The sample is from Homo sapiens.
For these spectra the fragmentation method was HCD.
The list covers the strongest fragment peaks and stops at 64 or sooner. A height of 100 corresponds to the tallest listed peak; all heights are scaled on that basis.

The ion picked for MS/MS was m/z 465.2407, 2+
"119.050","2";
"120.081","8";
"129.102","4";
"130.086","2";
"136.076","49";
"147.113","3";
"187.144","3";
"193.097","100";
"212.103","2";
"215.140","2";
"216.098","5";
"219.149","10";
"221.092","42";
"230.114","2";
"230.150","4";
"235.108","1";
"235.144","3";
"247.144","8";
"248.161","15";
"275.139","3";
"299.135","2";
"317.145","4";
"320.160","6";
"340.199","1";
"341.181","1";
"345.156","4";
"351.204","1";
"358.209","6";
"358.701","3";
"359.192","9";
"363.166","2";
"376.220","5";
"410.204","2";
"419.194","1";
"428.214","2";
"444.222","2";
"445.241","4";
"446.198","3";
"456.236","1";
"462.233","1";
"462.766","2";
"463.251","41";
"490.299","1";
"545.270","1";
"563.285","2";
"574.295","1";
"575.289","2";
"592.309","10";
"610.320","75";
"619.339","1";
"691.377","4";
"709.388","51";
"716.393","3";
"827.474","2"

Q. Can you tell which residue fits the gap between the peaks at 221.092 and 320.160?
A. Observed difference: 99.068. Matching residue: valine (V). Residue mass: 99.068.

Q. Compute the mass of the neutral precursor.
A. The value is 928.467 Da, the product of (m/z − 1.00728) and 2.

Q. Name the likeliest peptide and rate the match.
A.
#1 GYVFSQTK	0.99

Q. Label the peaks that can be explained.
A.
immonium F 120.08
y1-H2O 129.10
y1-NH3 130.09
immonium Y 136.08
y1 147.11
a2 193.10
int QT-H2O 212.10
int SQ 216.10
int VF-CO 219.15
b2 221.09
int QT 230.11
y2-H2O 230.15
int FS 235.11
int VF 247.14
y2 248.16
int SQT-H2O 299.14
int SQT 317.15
b3 320.16
int FSQ-H2O 345.16
y3-H2O 358.21
y3-NH3 359.19
int FSQ 363.17
y3 376.22
y7-NH3++ 428.21
y4-H2O 445.24
precursor-H2O++ 456.24
int VFSQ 462.23
y4 463.25
y5-H2O 592.31
y5 610.32
y6-H2O 691.38
y6 709.39

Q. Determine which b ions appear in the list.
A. b2 and b3.

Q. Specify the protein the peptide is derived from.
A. Carboxypeptidase A2 (CPA2, P48052), residues 225 to 232.

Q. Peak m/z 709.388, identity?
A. m/z 709.388 is due to y6, that is, the last 6 residues (VFSQTK), charge 1+.